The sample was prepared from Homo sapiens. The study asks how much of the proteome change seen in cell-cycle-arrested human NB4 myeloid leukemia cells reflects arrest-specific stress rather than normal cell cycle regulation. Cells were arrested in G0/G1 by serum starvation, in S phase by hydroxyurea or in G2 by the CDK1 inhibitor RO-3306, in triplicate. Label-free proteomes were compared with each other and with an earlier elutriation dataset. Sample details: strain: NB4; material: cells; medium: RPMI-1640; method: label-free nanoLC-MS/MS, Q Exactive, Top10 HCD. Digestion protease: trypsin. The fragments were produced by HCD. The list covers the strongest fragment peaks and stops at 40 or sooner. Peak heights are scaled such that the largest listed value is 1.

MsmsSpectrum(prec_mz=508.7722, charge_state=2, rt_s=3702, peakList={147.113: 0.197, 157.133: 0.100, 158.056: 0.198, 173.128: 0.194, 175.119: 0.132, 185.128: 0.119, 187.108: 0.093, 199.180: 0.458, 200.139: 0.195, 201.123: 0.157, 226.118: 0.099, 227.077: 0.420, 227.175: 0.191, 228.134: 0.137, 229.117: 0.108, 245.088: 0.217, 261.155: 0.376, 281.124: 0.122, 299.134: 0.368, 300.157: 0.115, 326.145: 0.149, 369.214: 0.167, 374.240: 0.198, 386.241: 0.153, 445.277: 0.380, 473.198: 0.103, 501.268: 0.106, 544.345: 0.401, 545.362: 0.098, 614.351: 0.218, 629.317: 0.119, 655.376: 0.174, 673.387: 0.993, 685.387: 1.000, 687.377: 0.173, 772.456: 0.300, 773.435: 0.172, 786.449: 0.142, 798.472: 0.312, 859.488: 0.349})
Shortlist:
  [+43.0058]-NSVEVALNK, 99%
Modifications: carbamylation on the N-terminus
Calculated monoisotopic mass: 1015.5298 Da
Cleavages seen: 8 of 8
Protein match: Tyrosine--tRNA ligase, cytoplasmic (YARS1, P54577)
Taxon: Homo sapiens
Order not shown by the fragments: none
Identified fragments: {"y1": 147.113, "internal AL-CO": 157.133, "b1": 158.056, "internal AL": 185.128, "internal SV": 187.108, "internal LN-CO": 200.139, "internal VE-CO": 201.123, "b2-H2O": 227.077, "internal LN": 228.134, "internal VE": 229.117, "b2": 245.088, "y2": 261.155, "internal EVA": 300.157, "b3-H2O": 326.145, "y3": 374.240, "y4": 445.277, "b4": 473.198, "y5": 544.345, "y6-H2O": 655.376, "y6": 673.387, "y7": 772.456, "y8": 859.488}